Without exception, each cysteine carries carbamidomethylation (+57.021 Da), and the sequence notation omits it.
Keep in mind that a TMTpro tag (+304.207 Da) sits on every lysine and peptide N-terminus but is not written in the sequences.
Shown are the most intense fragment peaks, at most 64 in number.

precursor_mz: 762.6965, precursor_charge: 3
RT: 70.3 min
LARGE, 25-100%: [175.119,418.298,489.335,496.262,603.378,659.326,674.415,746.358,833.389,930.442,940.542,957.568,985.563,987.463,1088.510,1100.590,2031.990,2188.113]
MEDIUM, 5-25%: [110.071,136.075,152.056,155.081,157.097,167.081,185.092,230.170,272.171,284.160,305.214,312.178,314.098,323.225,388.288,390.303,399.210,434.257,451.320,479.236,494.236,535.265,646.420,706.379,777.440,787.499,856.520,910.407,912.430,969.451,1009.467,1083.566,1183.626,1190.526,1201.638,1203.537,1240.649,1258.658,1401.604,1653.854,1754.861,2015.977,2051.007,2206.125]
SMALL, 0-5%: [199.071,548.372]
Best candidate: LANALS[Phospho]EDTGPSSYPSHR
Reliability: confident
Monoisotopic mass: 2285.0650 Da
Precursor error: +1.2 ppm
From protein: Chemerin-like receptor 1 (Cmklr1, P97468)
Position in protein: 332-349
Species: Mus musculus
Matched peaks: {"y8": 930.44, "y4": 496.26, "b3": 603.38, "b4": 674.42, "y9": 987.46, "b8-H3PO4": 1100.59, "y10": 1088.51, "y6": 746.36, "y7": 833.39, "b1": 418.30, "b2": 489.34, "y5": 659.33, "y1": 175.12, "b7-H3PO4": 985.56, "b9-H3PO4": 1201.64, "y11": 1203.54, "b5": 787.50, "whole tag": 305.21, "b10-H3PO4": 1258.66, "a4": 646.42, "y13-H3PO4": 1401.60, "b6-H3PO4": 856.52, "internal PS-CO": 157.10, "y4-NH3": 479.24, "y3": 399.21, "imm(Y)": 136.08, "internal PS": 185.09, "internal GP": 155.08, "a1": 390.30, "y2": 312.18, "y9²⁺": 494.24, "imm(H)": 110.07, "y9-H2O": 969.45, "internal PS-H2O": 167.08, "y8-H2O": 912.43}

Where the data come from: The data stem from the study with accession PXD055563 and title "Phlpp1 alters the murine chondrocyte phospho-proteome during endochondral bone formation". Material from Mus musculus was analysed. Sample details: material: chondrocytes; extract: phosphopeptide enriched (Fe-NTA); fraction: 04. Peptides were generated by digestion with trypsin. The mass spectrometer used for acquisition was Orbitrap Fusion Lumos.